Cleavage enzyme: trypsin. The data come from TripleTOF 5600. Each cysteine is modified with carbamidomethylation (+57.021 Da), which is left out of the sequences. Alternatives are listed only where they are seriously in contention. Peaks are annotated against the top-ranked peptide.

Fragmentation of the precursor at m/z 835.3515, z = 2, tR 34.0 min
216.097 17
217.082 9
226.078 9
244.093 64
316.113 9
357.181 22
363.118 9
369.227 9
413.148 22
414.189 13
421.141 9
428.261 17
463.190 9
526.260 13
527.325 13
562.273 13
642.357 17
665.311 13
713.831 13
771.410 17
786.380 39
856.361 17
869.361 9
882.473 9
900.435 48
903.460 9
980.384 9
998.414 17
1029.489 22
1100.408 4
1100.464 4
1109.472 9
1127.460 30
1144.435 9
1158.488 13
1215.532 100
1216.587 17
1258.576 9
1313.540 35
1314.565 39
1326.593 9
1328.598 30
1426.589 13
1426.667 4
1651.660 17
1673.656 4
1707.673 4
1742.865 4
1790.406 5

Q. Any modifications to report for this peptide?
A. Yes - phosphorylation on S12.

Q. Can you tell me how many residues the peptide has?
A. 14 residues in total.

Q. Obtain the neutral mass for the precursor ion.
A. A neutral mass of 1668.688 Da follows from (m/z − 1.00728) × 2.

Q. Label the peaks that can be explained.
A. y3 +S(ph)AR 413.148; y7 869.361; y8 +E 998.414; y9 +E 1127.460; y11 +GE 1313.540; y12 +I 1426.589; b2 +NE 244.093; b3 +I 357.181; y4-H3PO4 428.261; y5-H3PO4 527.325; y6-H3PO4 642.357; y7-H3PO4 771.410; y8-H3PO4 900.435; y9-H3PO4 1029.489; y9-H2O 1109.472; y11-H3PO4 1215.532; b2-H2O 226.078; b12-H3PO4 1326.593; a2 216.097; int. GEE 316.113

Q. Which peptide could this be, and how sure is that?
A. NEIGEEEEDVLS(ph)AR, secure, 99%

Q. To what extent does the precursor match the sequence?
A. Since the calculated m/z is 835.3513, the error works out to +0.3 ppm.